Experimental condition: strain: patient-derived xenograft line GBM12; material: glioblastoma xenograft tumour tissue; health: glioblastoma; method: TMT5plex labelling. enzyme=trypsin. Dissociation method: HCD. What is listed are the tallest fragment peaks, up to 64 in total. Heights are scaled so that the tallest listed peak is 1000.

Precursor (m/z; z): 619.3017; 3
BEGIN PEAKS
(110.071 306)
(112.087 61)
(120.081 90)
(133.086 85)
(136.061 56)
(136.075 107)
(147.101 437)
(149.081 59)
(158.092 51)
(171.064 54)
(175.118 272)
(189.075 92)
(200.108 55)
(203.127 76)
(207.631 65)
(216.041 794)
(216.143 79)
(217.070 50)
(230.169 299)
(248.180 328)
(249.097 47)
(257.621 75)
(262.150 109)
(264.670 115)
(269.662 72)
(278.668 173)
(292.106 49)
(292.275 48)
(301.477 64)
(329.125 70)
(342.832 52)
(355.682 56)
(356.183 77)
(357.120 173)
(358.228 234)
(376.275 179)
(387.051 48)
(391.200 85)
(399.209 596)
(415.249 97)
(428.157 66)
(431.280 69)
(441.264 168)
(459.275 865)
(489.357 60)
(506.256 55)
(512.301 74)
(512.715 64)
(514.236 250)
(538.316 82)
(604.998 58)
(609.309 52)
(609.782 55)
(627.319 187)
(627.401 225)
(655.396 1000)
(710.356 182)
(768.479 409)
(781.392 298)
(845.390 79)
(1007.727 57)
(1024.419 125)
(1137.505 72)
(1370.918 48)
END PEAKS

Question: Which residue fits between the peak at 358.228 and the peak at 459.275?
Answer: It works out to 101.047, which fits threonine (T) (residue mass 101.048).

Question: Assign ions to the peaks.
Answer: 175.12 -> y1; 262.15 -> y2; 399.21 -> y3; 200.11 -> y3 2+; 514.24 -> y4; 257.62 -> y4 2+; 627.32 -> y5; 845.39 -> y7; 358.23 -> b1; 459.28 -> b2; 655.40 -> b4; 768.48 -> b5; 158.09 -> y1-NH3; 609.31 -> y5-H2O; 710.36 -> y6-CH4SO; 781.39 -> y7-CH4SO; 1024.42 -> y8-CH4SO; 1137.51 -> y9-CH4SO; 441.26 -> b2-H2O; 538.32 -> b3-H2O; 431.28 -> a2; 627.40 -> a4; 329.13 -> internal LY(+79.97)-CO; 357.12 -> internal LY(+79.97); 428.16 -> internal LY(+79.97)A; 110.07 -> Imm-H; 112.09 -> Imm-R-NH3; 136.08 -> Imm-Y; 216.04 -> Imm-Y(ph); 230.17 -> whole tag

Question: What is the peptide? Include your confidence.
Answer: (+229.16)-QTPVLY(+79.97)AM(+15.99)LDHSR (high)

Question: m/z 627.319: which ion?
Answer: It is y5 at m/z 627.319: the last 5 residues (LDHSR), charge 1+.